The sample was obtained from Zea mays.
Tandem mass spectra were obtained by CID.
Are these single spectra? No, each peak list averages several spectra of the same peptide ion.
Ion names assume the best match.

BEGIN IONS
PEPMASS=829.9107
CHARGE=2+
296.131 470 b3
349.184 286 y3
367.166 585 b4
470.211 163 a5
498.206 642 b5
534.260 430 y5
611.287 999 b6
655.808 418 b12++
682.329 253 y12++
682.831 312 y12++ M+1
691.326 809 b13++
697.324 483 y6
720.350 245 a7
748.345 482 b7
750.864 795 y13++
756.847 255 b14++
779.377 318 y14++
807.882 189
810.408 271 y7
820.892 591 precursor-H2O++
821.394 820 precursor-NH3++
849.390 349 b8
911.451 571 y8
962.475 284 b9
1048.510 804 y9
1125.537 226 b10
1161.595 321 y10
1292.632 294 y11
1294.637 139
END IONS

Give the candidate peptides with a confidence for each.
#1 TGHAMLHTLYGQAMK, probability 99%

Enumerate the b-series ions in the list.
b3, b4, b5, b6, b7, b8, b9, b10, b12, b13 and b14.

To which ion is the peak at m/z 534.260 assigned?
For m/z 534.260, the assignment is y5: the last 5 residues (GQAMK), charge 1+.

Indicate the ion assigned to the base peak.
m/z 611.287: b6, the first 6 residues (TGHAML), charge 1+.